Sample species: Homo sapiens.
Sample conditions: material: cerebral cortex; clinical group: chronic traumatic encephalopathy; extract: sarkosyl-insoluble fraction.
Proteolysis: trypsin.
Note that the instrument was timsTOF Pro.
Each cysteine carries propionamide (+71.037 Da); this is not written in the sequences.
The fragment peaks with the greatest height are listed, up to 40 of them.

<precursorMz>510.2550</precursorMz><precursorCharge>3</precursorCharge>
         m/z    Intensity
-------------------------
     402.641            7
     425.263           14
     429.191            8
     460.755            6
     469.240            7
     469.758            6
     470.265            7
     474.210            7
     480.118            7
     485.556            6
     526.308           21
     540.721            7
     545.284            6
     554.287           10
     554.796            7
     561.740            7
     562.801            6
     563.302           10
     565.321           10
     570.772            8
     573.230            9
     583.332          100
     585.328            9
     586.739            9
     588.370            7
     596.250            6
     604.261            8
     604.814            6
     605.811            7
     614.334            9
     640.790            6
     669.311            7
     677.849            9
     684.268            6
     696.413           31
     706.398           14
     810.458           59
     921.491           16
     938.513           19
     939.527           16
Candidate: SSETWQNLGTLHR
ID confidence: 0.99
Other candidates: nothing close
Mods: none | Formula: C65H101N21O22 | Monoisotopic mass: 1527.7430 Da | Share of listed intensity explained: 63% | Species: Homo sapiens | Observed mass: 1527.743 Da | Termini: one end was not made by the enzyme
Fragment ions:
y3 425.263
y8-18^2+ 460.755
y8^2+ 469.758
y4 526.308
y9-17^2+ 554.287
y9^2+ 562.801
y5-18 565.321
b5-18 573.230
y5 583.332
y10-17^2+ 604.814
b12-17^2+ 669.311
y11^2+ 677.849
y6 696.413
y7 810.458
y8-17 921.491
y8 938.513